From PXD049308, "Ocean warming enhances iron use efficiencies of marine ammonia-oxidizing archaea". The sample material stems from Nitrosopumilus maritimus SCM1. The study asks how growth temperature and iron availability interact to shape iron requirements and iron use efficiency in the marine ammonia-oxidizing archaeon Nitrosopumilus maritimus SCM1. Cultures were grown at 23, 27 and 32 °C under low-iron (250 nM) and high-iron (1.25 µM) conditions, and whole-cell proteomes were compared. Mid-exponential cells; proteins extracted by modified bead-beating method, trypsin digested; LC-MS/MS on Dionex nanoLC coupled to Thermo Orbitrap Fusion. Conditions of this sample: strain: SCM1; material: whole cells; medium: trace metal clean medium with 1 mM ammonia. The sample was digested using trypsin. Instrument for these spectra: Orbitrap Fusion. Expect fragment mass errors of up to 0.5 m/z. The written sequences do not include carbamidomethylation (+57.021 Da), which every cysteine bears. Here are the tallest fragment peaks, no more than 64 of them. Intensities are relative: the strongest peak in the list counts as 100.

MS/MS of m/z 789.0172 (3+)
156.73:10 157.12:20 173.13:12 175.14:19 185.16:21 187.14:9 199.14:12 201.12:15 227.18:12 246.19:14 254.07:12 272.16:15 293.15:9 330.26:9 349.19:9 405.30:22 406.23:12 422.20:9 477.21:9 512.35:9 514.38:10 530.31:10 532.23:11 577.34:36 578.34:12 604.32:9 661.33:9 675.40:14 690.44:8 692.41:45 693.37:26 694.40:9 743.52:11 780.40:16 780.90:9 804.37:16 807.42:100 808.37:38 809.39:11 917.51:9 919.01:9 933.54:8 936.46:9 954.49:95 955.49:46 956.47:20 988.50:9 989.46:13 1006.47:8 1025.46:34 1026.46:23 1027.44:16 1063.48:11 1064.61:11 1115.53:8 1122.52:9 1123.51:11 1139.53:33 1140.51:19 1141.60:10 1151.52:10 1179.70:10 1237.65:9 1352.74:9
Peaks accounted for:
m/z 175.14: y1 +R
m/z 405.30: y3 +MV
m/z 577.34: y5 +GD
m/z 692.41: y6 +D
m/z 807.42: y7 +D
m/z 954.49: y8 +F
m/z 1025.46: y9 +A
m/z 1139.53: y10 +N
m/z 185.16: b2 +IA
m/z 272.16: b3 +S
m/z 514.38: b5 +IE
m/z 1006.47: b9
m/z 1063.48: b10 +G
m/z 532.23: b10^2
m/z 936.46: y8-18
m/z 1122.52: y10-17
m/z 988.50: b9-18
m/z 157.12: y1-18 or a2
m/z 917.51: b8-18 or y16-18^2
m/z 578.34: y5 isotope
m/z 693.37: y6 isotope
m/z 808.37: y7 isotope
m/z 955.49: y8 isotope
m/z 1026.46: y9 isotope
m/z 1140.51: y10 isotope
Top candidate: IASIEEYEAGYNAFDDGDMVR
Chance of being right: 0.99
Other contenders: none close
PTMs: none; Theoretical neutral mass: 2364.0216 Da; Precursor error: +3.4 ppm; Intensity explained: 61%; Backbone bonds with an ion: 13 of 20; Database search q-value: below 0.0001; Protein: Exosome complex component Csl4 (csl4, A9A5Y4); Position in protein: 12-32; Species: Nitrosopumilus maritimus; Observed mass: 2364.030 Da; Order not fixed by the main ion series: I1-A2, I4-E5, E6-A9, G17-D18, M19-V20